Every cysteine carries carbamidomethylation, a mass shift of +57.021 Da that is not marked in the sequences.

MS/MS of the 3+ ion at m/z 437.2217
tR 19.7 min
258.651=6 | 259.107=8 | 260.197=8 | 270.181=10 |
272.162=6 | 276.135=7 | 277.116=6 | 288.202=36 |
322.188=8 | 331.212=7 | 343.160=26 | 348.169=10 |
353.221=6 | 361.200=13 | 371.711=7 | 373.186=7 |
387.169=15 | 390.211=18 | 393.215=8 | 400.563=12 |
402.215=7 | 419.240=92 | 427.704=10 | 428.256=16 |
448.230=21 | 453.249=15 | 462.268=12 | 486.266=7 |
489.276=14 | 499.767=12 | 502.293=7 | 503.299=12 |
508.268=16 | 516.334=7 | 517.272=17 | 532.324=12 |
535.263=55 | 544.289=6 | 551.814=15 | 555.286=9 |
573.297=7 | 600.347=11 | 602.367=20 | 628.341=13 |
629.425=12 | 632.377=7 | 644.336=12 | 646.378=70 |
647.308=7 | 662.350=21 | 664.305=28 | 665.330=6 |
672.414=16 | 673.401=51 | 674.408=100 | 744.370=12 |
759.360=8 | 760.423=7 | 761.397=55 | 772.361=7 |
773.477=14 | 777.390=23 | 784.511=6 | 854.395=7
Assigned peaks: 361.200 [y2 +WR], 448.230 [y3 +S], 535.263 [y4 +S], 664.305 [y5 +E], 777.390 [y6 +L], 453.249 [y7^2+ +K], 517.272 [y8^2+ +Q], 277.116 [b2 +EF], 508.268 [y8-H2O^2+], 259.107 [b2-H2O], 387.169 [b3-H2O], 628.341 [b5-H2O]
Top candidate: EFQKLESSWR - confident
Chemical formula: C59H88N16O18 | Matched intensity: 21% | Protein: Type VI secretion system contractile sheath large subunit (tssC, A0A7Y4IH04) | Residues: 90-99 | Neutral mass: 1308.643 Da

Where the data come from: The sample derives from Myxococcus xanthus. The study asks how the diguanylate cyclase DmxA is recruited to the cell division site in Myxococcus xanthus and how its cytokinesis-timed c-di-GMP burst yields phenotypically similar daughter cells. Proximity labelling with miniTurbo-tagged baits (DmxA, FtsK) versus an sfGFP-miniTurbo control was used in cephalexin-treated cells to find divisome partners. Sample conditions: material: cells; treatment: biotin 100 µM and cephalexin 35 µg/ml; time: 4 h; medium: 1% CTT liquid medium; extract: streptavidin enrichment of biotinylated proteins, on-bead tryptic digest. The peptides come from proteins digested with trypsin. Setup: Orbitrap Exploris 480, HCD.